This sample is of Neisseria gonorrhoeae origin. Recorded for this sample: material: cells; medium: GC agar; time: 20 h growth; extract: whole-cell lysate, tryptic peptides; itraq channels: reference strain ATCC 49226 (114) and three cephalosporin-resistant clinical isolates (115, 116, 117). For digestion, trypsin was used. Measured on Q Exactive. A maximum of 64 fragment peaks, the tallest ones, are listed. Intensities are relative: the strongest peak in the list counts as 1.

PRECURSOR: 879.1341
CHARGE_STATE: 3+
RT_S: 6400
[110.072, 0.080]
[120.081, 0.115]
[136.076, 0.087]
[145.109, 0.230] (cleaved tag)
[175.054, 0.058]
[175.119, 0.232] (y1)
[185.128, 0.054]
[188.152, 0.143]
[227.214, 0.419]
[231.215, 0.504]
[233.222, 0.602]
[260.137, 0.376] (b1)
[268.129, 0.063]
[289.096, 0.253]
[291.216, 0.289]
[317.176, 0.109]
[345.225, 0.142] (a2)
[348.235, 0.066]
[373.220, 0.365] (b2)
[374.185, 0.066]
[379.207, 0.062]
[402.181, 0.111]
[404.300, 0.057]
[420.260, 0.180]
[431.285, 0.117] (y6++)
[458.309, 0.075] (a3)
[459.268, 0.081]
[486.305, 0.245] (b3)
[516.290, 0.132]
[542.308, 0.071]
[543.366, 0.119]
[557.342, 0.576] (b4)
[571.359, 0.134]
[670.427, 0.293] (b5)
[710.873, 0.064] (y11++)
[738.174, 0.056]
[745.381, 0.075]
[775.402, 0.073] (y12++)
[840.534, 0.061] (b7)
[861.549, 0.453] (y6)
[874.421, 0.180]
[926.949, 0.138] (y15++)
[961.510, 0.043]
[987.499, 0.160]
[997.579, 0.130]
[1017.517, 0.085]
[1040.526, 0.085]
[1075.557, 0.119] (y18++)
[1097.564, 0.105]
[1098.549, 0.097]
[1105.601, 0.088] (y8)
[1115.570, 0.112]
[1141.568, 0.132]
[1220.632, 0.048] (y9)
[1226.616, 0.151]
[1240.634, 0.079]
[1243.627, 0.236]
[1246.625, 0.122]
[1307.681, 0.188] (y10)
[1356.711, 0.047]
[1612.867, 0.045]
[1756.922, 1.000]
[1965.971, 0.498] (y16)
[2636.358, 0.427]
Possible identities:
#1 [iTRAQ4plex]-DIIAILGMDELSDEDK[iTRAQ4plex]LAVMR	0.99
PTMs: an iTRAQ 4-plex tag on the N-terminus and an iTRAQ 4-plex tag on K16
Molecular formula: C108[13C]6H195N27[15N]2O37S2
Calculated monoisotopic mass: 2634.3852 Da
Mass error: -1.8 ppm
Stretches of unproven order: M8-D9, E14-D15, K16-M20